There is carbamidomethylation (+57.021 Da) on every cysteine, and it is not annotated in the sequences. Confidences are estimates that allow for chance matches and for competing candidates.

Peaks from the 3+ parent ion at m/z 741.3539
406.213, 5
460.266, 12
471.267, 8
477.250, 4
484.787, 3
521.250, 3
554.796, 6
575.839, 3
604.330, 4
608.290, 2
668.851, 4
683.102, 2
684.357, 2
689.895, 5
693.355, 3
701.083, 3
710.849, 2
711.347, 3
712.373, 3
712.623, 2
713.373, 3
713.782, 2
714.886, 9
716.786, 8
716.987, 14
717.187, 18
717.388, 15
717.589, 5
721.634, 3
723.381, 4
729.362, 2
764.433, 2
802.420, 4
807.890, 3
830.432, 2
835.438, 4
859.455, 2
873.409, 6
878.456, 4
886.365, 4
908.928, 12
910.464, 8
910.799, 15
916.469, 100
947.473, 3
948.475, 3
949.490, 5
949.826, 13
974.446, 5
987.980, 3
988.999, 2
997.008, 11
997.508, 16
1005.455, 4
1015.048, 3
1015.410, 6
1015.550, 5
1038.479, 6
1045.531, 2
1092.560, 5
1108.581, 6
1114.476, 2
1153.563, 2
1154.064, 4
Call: IVEVVSHMNVVEM[Oxidation]MMAMQK
Certainty: uncertain
Alternatives: IVEVVSHMNVVEMM[Oxidation]MAMQK (uncertain)
Matched peaks (first sequence): 908.928 b16++; 873.409 b15++; 1038.479 b18++; 1108.581 b10; 1015.410 y8; 554.796 b10++; 406.213 y3; 974.446 b17++; 477.250 y4; 1005.455 y17++; 886.365 y7; 668.851 b12++; 604.330 b11++; 807.890 b14++; 1114.476 y9; 608.290 y5; 764.433 b7

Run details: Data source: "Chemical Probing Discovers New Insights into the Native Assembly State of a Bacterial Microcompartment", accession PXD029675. The sample analysed here came from Salmonella enterica subsp. enterica serovar Typhimurium str. LT2. Chemical probes were used to study the native assembly state of a bacterial microcompartment from Salmonella typhimurium LT2. Purified microcompartments were cross-linked with DSSO and analysed by cross-linking mass spectrometry to map protein-protein interactions among shell and cargo proteins. The runs are search results of one cross-linked sample acquired with different fragmentation strategies. Experimental condition: strain: LT2; treatment: DSSO cross-linker. enzyme=trypsin. Which instrument and fragmentation? Orbitrap Fusion Lumos and CID.